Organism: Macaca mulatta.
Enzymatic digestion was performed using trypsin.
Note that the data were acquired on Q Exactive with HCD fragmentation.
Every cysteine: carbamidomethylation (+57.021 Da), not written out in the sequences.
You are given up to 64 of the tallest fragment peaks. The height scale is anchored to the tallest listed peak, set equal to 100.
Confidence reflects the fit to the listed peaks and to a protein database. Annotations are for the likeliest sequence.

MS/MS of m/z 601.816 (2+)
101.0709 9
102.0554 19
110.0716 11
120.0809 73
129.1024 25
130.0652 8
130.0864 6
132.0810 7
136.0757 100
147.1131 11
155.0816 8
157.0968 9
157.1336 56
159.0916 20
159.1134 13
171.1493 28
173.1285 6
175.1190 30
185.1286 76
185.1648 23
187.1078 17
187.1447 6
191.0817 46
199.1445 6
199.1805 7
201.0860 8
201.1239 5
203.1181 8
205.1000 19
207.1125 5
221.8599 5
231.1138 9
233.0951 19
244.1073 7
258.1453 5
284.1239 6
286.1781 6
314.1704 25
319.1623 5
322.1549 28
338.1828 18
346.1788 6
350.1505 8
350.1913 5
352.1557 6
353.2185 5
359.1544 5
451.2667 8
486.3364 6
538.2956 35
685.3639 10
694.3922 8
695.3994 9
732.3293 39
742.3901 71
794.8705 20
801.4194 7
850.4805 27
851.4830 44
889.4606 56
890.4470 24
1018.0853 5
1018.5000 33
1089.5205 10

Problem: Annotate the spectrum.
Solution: 102.0554 = E immonium; 120.0809 = F immonium; 136.0757 = Y immonium; 157.1336 = a2; 173.1285 = internal-SL-28; 175.1190 = y1; 185.1286 = b2; 201.0860 = internal-AE; 201.1239 = internal-SL; 286.1781 = a3; 314.1704 = b3; 338.1828 = y2; 451.2667 = y3; 538.2956 = y4; 685.3639 = y5; 742.3901 = y6; 889.4606 = y7; 1018.5000 = y8

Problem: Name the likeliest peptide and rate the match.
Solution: LAEFGFSLYR - 99%

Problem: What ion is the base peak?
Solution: For m/z 136.0757, the assignment is Y immonium: the immonium ion of tyrosine.

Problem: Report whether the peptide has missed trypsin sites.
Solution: No missed sites.

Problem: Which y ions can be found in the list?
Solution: y1, y2, y3, y4, y5, y6, y7 and y8.